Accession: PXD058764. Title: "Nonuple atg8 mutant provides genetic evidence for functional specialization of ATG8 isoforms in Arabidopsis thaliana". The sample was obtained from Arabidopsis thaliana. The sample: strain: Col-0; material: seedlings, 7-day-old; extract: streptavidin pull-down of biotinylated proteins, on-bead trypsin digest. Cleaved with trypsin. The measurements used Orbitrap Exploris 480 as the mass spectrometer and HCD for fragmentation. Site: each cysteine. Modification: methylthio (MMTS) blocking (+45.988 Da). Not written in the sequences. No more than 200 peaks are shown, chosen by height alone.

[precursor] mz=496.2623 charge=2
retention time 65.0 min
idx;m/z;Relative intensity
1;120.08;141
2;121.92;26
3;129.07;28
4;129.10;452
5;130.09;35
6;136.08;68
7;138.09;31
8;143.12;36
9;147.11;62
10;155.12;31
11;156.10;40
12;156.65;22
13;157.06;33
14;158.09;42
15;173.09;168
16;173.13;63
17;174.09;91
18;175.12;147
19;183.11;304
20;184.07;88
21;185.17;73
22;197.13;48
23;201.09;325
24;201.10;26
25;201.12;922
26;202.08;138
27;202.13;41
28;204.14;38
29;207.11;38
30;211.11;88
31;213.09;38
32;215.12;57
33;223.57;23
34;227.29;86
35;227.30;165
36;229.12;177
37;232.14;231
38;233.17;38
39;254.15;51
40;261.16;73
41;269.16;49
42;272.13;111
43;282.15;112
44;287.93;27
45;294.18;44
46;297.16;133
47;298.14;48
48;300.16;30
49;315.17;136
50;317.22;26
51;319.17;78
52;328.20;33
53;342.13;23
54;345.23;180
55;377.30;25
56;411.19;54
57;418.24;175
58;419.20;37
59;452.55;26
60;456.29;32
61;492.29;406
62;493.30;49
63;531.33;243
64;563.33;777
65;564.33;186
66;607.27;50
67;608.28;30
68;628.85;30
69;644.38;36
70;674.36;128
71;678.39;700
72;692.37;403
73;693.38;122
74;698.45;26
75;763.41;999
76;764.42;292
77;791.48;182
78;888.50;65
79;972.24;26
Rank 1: EVAEAFLGR (99%)
Modified residues: none; Chemical formula: C44H70N12O14; Monoisotopic mass: 990.5134 Da; Precursor mass error: -3.4 ppm; Explained intensity: 59%; Backbone bonds with an ion: 7 of 8; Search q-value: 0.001
Interpreted peaks: 175.12 y1 +R; 232.14 y2 +G; 345.23 y3 +L; 492.29 y4 +F; 563.33 y5 +A; 692.37 y6 +E; 763.41 y7 +A; 229.12 b2 +EV; 300.16 b3 +A; 158.09 y1-17; 215.12 y2-17; 328.20 y3-17; 674.36 y6-18; 211.11 b2-18; 282.15 b3-18; 411.19 b4-18; 201.12 a2; 173.09 AE-28 internal; 201.09 AE internal; 233.17 FL-28 internal; 261.16 FL internal; 272.13 AEA internal; 419.20 AEAF internal; 120.08 imm(F); 202.13 a2+i; 493.30 y4+i; 564.33 y5+i; 693.38 y6+i; 764.42 y7+i